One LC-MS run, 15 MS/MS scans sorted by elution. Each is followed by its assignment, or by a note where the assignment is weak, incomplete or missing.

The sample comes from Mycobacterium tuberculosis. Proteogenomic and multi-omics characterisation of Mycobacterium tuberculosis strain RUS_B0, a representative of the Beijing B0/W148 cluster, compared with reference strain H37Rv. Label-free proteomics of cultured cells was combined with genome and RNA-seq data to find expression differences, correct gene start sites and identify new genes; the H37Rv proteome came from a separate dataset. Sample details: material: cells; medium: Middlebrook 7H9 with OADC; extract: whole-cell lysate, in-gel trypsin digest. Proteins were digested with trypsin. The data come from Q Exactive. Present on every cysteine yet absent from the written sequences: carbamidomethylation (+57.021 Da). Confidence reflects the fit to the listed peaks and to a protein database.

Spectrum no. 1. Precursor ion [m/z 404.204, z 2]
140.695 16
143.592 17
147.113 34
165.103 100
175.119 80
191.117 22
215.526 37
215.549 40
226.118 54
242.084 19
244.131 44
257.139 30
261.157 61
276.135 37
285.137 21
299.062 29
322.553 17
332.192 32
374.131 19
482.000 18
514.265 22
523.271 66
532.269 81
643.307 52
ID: FQEAANK (confidence 98%)
Labelled peaks: 147.113 (y1), 261.157 (y2), 332.192 (y3), 532.269 (y5), 276.135 (b2), 244.131 (y2-17), 514.265 (y5-18), 643.307 (y6-17)

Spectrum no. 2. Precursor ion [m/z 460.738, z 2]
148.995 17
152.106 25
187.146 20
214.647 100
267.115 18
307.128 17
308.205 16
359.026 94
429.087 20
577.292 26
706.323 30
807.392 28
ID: LTEAETTR (confidence 90%)
Labelled peaks: 577.292 (y5), 706.323 (y6), 807.392 (y7), 187.146 (a2)

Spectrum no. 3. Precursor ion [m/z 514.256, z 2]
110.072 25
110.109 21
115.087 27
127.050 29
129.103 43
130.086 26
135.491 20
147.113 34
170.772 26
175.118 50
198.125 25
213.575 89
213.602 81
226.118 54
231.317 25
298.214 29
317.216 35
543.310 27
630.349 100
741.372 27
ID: GDPQSPEGIK (confidence 90%)
Labelled peaks: 147.113 (y1), 317.216 (y3), 543.310 (y5), 630.349 (y6), 129.103 (y1-18), 130.086 (y1-17), 741.372 (y7-17)

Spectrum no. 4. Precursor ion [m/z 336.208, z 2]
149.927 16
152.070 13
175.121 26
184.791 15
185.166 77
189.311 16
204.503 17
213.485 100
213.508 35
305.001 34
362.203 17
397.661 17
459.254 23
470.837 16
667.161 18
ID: LVPGTGK (confidence 90%)
Labelled peaks: 362.203 (y4), 459.254 (y5), 185.166 (a2)

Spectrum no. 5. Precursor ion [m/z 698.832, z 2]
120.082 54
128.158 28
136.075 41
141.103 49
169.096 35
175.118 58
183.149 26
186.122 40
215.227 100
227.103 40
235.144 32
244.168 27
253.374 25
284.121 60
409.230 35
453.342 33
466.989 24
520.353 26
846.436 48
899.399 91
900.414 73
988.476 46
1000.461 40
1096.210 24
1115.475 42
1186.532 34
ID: LPADTPMYGFER (confidence 90%)
Labelled peaks: 175.118 (y1), 899.399 (y7), 1000.461 (y8), 1115.475 (y9), 1186.532 (y10), 183.149 (a2), 284.121 (int. PAD), 120.082 (imm. F), 136.075 (imm. Y)

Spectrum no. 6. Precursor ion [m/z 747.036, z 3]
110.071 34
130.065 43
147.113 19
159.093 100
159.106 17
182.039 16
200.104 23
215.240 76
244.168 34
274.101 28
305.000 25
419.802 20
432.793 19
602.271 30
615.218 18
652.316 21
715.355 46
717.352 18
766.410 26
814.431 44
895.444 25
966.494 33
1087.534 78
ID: ARCDVLVSADWAESNLHAPK (confidence 90%)
Labelled peaks: 147.113 (y1), 244.168 (y2), 766.410 (y7), 966.494 (y9), 602.271 (b5), 715.355 (b6), 814.431 (b7), 1087.534 (b10), 274.101 (int. SAD), 110.071 (imm. H), 159.093 (imm. W)

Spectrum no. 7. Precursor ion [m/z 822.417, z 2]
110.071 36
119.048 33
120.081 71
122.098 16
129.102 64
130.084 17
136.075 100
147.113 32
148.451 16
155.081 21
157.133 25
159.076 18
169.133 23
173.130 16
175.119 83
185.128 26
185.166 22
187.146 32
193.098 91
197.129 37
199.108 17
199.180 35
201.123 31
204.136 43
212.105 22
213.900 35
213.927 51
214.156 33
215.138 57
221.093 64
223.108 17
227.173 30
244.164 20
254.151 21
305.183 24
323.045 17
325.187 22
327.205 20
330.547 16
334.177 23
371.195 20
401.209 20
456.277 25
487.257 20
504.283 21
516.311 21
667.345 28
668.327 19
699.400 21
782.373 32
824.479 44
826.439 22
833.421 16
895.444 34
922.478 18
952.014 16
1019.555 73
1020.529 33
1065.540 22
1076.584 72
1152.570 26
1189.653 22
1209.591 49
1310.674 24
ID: GYLTGSGLLDYQATGK (confidence 99%)
Labelled peaks: 147.113 (y1), 204.136 (y2), 305.183 (y3), 504.283 (y5), 667.345 (y6), 782.373 (y7), 895.444 (y8), 1310.674 (y13), 221.093 (b2), 334.177 (b3), 129.102 (y1-18), 130.084 (y1-17), 487.257 (y5-17), 193.098 (a2), 136.075 (imm. Y)

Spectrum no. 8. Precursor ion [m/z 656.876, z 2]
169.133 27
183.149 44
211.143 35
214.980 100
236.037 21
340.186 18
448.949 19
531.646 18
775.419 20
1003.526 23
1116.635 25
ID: VPLEVSTEALVR (confidence 90%)
Labelled peaks: 775.419 (y7), 1003.526 (y9), 1116.635 (y10), 169.133 (a2), 340.186 (int. PLE)

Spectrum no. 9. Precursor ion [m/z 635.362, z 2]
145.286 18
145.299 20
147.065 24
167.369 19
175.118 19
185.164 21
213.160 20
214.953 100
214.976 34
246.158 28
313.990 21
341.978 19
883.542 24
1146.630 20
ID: LVGINLEGIDAR (confidence 90%)
Labelled peaks: 175.118 (y1), 246.158 (y2), 213.160 (b2), 185.164 (a2)

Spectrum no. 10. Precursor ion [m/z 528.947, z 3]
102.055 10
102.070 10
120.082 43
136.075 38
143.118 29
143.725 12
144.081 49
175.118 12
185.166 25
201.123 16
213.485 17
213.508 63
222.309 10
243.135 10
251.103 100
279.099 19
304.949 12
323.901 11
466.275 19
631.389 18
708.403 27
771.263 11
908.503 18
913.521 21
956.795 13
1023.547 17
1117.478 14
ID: DYGIIDTVLEYRK (confidence 90%)
Labelled peaks: 466.275 (y3), 708.403 (y5), 908.503 (y7), 1023.547 (y8), 279.099 (b2), 251.103 (a2), 102.055 (imm. E), 136.075 (imm. Y)

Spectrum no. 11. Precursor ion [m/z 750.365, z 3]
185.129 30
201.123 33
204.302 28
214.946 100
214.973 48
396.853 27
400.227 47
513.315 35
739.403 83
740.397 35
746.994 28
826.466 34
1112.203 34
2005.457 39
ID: FYGSSHAGSWPYGLPELPGAR (confidence 60%)
Labelled peaks: 400.227 (y4), 513.315 (y5), 739.403 (y7)

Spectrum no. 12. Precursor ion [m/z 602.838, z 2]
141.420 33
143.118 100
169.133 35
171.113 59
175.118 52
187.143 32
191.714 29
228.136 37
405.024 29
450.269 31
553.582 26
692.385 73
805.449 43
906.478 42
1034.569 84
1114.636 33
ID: GIGATIAEVFAR (confidence 90%)
Labelled peaks: 175.118 (y1), 692.385 (y6), 805.449 (y7), 1034.569 (y10), 171.113 (b2), 228.136 (b3), 143.118 (a2)

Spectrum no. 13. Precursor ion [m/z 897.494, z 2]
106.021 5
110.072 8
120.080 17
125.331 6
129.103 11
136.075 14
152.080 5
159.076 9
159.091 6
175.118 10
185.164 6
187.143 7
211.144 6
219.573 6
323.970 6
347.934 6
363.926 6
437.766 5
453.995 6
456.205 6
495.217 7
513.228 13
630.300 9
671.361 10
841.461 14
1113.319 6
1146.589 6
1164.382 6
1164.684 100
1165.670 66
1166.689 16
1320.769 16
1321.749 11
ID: SASDLGVPLIAVGLYYR (confidence 90%)
Labelled peaks: 175.118 (y1), 671.361 (y5), 841.461 (y7), 1164.684 (y10), 1320.769 (y12), 159.076 (b2), 630.300 (b7), 456.205 (b5-18), 513.228 (b6-18), 211.144 (int. PL), 136.075 (imm. Y)

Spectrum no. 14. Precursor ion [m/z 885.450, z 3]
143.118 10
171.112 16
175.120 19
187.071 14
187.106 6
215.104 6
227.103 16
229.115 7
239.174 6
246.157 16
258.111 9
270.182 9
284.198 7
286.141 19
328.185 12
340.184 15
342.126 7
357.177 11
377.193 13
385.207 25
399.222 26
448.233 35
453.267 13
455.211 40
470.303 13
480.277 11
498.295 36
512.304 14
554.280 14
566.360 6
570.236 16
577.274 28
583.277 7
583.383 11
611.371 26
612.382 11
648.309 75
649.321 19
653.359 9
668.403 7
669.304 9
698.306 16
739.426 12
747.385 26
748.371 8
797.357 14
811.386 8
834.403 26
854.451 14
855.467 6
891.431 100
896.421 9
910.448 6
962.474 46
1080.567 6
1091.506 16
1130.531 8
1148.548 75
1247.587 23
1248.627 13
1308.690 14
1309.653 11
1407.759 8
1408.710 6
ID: GLVDLLGADPELDVVGEAGSVAEAMAR (confidence 99%)
Labelled peaks: 175.120 (y1), 246.157 (y2), 377.193 (y3), 448.233 (y4), 577.274 (y5), 648.309 (y6), 747.385 (y7), 834.403 (y8), 891.431 (y9), 962.474 (y10), 1091.506 (y11), 1148.548 (y12), 1247.587 (y13), 171.112 (b2), 270.182 (b3), 385.207 (b4), 498.295 (b5), 611.371 (b6), 668.403 (b7), 739.426 (b8), 854.451 (b9), 1080.567 (b11), 1308.690 (b13), 1407.759 (b14), 1130.531 (y12-18), 480.277 (b5-18), 143.118 (a2), 583.383 (a6), 187.071 (int. AD), 187.106 (int. SV), 215.104 (int. VD), 227.103 (int. PE), 284.198 (int. LLG), 286.141 (int. VGE), 328.185 (int. LVD), 340.184 (int. PEL), 357.177 (int. LGAD), 399.222 (int. DLLG), 455.211 (int. DPEL), 554.280 (int. PELDV)

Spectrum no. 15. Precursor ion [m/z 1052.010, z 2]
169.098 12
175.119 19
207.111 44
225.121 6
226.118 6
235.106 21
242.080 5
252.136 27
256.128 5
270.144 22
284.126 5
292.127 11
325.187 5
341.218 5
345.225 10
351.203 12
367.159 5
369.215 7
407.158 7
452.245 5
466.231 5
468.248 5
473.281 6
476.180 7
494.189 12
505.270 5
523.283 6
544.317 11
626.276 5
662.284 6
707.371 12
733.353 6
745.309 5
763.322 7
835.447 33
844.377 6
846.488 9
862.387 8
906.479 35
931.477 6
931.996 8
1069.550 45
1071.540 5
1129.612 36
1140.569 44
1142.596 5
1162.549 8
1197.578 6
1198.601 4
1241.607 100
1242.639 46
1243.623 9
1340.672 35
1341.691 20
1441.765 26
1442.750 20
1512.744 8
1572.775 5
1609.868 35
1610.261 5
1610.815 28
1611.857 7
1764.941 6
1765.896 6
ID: SFGSDPATVTAYAGAYAQGLR (confidence 99%)
Labelled peaks: 175.119 (y1), 345.225 (y3), 473.281 (y4), 544.317 (y5), 707.371 (y6), 835.447 (y8), 906.479 (y9), 1069.550 (y10), 1140.569 (y11), 1241.607 (y12), 1340.672 (y13), 1441.765 (y14), 235.106 (b2), 292.127 (b3), 494.189 (b5), 662.284 (b7), 763.322 (b8), 862.387 (b9), 476.180 (b5-18), 745.309 (b8-18), 844.377 (b9-18), 207.111 (a2), 169.098 (int. PA), 270.144 (int. PAT), 369.215 (int. PATV)